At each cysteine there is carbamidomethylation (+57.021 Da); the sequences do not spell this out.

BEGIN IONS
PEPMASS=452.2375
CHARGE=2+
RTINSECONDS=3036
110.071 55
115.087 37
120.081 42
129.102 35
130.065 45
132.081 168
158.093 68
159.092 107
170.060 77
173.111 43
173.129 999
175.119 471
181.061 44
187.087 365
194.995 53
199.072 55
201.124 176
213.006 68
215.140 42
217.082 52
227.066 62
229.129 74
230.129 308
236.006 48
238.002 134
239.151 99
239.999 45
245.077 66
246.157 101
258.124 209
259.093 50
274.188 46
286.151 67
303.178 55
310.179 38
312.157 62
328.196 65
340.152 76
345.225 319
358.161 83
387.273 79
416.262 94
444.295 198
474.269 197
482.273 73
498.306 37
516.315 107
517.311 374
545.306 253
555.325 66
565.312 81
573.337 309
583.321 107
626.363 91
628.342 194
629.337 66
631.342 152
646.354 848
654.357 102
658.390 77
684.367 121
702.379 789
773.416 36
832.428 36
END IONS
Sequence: AWETLQR
Conf.: near certain, 99%
PTMs: none; Calculated mass: 902.4610 Da; Precursor error: -0.6 ppm; Backbone bonds with an ion: 6 of 6; From protein: tRNA (adenine(58)-N(1))-methyltransferase TrmI (trmI, P9WFZ1); Precursor neutral mass: 902.460 Da; Order not fixed by the main ion series: none
Peak identities:
  175.119 y1
  303.178 y2
  416.262 y3
  517.311 y4
  646.354 y5
  832.428 y6
  258.124 b2
  158.093 y1-NH3
  286.151 y2-NH3
  628.342 y5-H2O
  230.129 a2
  159.092 immonium W
Likely also present: VRPETAADEIVR/3 at m/z 452.58, with y2 274.188, y3 387.273, b4 482.273, y4 516.315, b5 583.321, y5 631.342, b6 654.357, y6 702.379, y7 773.416

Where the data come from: Organism: Mycobacterium tuberculosis H37Rv. The protein sample was treated with trypsin for digestion. Acquisition was done on Orbitrap Eclipse.